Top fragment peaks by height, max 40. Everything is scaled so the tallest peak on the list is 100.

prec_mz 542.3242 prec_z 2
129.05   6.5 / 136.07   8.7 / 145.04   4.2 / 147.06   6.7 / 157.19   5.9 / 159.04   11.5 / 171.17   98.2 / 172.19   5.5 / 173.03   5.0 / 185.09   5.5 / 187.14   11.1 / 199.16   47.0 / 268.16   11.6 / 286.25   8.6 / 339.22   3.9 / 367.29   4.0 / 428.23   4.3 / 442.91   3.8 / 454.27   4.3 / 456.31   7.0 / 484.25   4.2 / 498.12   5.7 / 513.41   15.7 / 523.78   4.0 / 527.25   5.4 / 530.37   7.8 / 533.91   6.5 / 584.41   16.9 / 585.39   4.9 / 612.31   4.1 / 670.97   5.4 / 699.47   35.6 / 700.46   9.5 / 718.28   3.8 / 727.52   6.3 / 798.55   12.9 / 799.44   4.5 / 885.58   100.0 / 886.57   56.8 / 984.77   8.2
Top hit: VVSVDAGPIVK, 0.99
PTMs: none | Formula: C49H86N12O15 | Explained intensity: 77% | Bonds covered: 8 of 10 | Protein's organism: Ruminiclostridium cellulolyticum | Cleavage: one end was not made by the enzyme
Peaks accounted for: 885.58 -> y9; 171.17 -> a2; 886.57 -> y9 M+1; 199.16 -> b2; 699.47 -> y7; 584.41 -> y6; 513.41 -> y5; 798.55 -> y8; 268.16 -> b3-H2O; 700.46 -> y7 M+1; 286.25 -> b3; 984.77 -> y10; 456.31 -> y4; 147.06 -> y1; 585.39 -> y6 M+1; 799.44 -> y8 M+1; 367.29 -> b4-H2O

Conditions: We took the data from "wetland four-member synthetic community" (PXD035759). Sample details: organism: Ruminiclostridium cellulolyticum + Desulfovibrio vulgaris + Methanospirillum hungatei + Methanosaeta concilii; strain: H10 + Hildenborough + JF-1 + GP6; material: cells (quad-culture cell pellet); medium: modified VM medium with 10 g/L cellulose. The protein sample was treated with trypsin for digestion. Instrument used: LTQ Orbitrap Elite. Fragmentation used: HCD. Fragments were measured at unit resolution, so match them within 0.5 m/z.